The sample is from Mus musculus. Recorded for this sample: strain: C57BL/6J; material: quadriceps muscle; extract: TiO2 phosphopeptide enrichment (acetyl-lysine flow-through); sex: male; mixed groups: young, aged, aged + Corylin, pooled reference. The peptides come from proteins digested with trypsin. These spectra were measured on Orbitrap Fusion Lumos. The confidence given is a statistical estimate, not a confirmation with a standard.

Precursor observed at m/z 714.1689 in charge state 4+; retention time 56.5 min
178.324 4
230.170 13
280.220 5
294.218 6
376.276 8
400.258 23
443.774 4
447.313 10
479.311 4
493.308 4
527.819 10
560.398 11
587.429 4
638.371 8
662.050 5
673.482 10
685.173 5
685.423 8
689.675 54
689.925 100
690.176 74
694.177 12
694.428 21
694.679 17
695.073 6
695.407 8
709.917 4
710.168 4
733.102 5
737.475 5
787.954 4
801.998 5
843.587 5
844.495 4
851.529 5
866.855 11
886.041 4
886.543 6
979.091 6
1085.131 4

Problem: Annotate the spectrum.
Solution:
376.276	y1 +K(+229.16)
447.313	y2 +A
560.398	y3 +L
673.482	y4 +I
843.587	y6 +AV
737.475	y10²⁺
801.998	y11²⁺ +E
851.529	y12²⁺ +V
587.429	b1 +(+229.16)-K(+229.16)
294.218	b1²⁺
400.258	b3²⁺ +PD
886.543	b4 +S
443.774	b4²⁺
493.308	b5²⁺ +V
886.041	y13-H3PO4²⁺
979.091	y15-H3PO4²⁺
1085.131	y17-H3PO4²⁺
527.819	b6-H3PO4²⁺
689.675	precursor-H3PO4⁴⁺
709.917	precursor-NH3⁴⁺
230.170	intact tag
689.925	precursor-H3PO4⁴⁺ iso1
690.176	precursor-H3PO4⁴⁺ iso2
710.168	precursor-NH3⁴⁺ iso1

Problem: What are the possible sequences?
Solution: (+229.16)-K(+229.16)PDSVS(+79.97)VETGK(+229.16)DAVILAK(+229.16) - very high, 99%

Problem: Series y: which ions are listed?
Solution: y1, y2, y3, y4, y6, y10, y11 and y12.

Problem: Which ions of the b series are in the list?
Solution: b1, b3, b4 and b5.